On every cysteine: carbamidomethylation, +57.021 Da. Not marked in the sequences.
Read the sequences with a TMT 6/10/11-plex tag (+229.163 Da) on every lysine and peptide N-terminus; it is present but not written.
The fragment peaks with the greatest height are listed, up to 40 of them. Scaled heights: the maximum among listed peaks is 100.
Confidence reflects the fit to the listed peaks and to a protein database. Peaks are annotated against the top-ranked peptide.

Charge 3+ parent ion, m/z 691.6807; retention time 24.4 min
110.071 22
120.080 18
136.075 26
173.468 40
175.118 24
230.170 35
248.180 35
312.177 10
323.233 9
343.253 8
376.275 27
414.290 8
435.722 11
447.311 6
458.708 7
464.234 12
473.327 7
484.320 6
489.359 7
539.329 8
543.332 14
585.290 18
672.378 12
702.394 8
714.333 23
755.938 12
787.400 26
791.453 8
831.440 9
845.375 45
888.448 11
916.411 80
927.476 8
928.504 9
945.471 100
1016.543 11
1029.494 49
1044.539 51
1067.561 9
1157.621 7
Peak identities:
175.118	y1
312.177	y2
585.290	y4
714.333	y5
845.375	y6
916.411	y7
458.708	y7²⁺
1029.494	y8
343.253	b1
414.290	b2
543.332	b3
672.378	b4
787.400	b5
888.448	b6
945.471	b7
1044.539	b8
1157.621	b9
1016.543	a8
110.071	Imm-H
230.170	whole tag
Leading candidate: LAEEDTGVLAMECLHR 0.99
Molecular formula: C84[13C]4H146N23[15N]O29S2
Calculated mass: 2072.0234 Da
Species: Chaetomium thermophilum
Neutral mass: 2072.020 Da
Residues the ladder does not order: C13-L14

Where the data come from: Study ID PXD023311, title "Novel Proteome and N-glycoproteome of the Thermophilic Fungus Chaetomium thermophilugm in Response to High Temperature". Organism of origin: Thermochaetoides thermophila. Sample conditions: strain: CGMCC 3.17990; material: mycelium; medium: CCM medium; time: 3 days growth; temperature: 30, 50 and 55 °C mixed in one TMT set; fraction: 7. Digestion protease: trypsin. The mass spectrometer used was Q Exactive Plus, with HCD as the fragmentation method.